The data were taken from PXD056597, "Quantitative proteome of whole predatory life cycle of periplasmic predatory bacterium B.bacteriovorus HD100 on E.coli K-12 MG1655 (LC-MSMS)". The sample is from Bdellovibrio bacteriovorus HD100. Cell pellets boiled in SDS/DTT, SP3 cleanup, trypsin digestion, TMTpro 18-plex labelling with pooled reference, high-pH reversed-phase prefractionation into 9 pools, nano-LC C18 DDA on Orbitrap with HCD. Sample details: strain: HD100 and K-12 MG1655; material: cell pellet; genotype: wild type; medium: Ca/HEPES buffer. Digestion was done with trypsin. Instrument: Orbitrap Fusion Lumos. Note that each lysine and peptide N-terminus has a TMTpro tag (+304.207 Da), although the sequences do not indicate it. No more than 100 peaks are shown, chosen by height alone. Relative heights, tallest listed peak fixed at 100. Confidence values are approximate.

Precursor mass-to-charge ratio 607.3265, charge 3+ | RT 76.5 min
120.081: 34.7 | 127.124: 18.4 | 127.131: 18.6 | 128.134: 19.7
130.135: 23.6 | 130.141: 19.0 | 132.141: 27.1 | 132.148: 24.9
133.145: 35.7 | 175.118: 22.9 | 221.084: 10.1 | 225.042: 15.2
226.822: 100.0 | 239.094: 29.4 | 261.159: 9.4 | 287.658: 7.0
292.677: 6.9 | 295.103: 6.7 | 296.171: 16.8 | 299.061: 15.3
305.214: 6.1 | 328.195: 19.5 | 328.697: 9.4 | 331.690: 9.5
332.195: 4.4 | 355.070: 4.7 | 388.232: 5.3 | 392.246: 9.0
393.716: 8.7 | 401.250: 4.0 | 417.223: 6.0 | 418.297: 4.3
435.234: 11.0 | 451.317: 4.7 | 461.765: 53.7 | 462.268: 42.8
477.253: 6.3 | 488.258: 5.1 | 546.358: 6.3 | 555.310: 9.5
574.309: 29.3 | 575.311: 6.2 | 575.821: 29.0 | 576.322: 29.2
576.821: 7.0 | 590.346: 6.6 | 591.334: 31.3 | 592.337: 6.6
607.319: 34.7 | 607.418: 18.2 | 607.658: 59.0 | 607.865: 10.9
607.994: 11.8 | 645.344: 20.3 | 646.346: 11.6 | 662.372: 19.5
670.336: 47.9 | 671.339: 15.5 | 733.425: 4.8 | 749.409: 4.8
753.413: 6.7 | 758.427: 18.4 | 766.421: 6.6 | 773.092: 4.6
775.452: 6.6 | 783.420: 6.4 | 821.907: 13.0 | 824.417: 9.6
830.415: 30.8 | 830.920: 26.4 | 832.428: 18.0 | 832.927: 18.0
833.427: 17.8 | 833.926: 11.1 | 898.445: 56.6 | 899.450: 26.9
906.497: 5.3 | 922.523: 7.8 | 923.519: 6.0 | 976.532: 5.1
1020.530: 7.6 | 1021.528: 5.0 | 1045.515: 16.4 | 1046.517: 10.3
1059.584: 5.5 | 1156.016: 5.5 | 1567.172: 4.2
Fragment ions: b5 (898.445); y7²⁺ (461.765); b3 (670.336); y7²⁺ isotope (462.268); reporter ion (133.145); imm F (120.081); y4 (591.334); y4-NH3 (574.309); y9²⁺ isotope (576.322); y9²⁺ (575.821); reporter ion (132.141); b5 isotope (899.450); reporter ion (132.148); reporter ion (130.135); y1 (175.118); y5-NH3 (645.344); reporter ion (128.134); y5 (662.372); reporter ion (130.141); reporter ion (127.131); y6-NH3 (758.427); reporter ion (127.124); y4²⁺ (296.171); b6 (1045.515); b3 isotope (671.339); y5-NH3 isotope (646.346); b6 isotope (1046.517); b2 (555.310); y5²⁺ (331.690); internal FL (261.159); b1 (392.246); y7 (922.523); y8-NH3 (1020.530); y4-NH3²⁺ (287.658); y9²⁺ 2nd isotope (576.821); y4 isotope (592.337); y6 (775.452); b4 (783.420); y3-NH3 (477.253); y4-NH3 isotope (575.311); intact tag (305.214); y7 isotope (923.519); internal PYR (417.223); y6²⁺ (388.232); internal APYR (488.258); y8-NH3 isotope (1021.528); internal FLA (332.195)
Interpretation: SYDLDFLAPYRR, 0.99
Calculated monoisotopic mass: 1818.9589 Da | Error: -0.7 ppm | From protein: ABC-type transporter (Bd2207, Q6ML16) | Taxon: Bdellovibrio bacteriovorus | Measured neutral mass: 1818.958 Da | Residues whose order the peaks leave open: P9-R11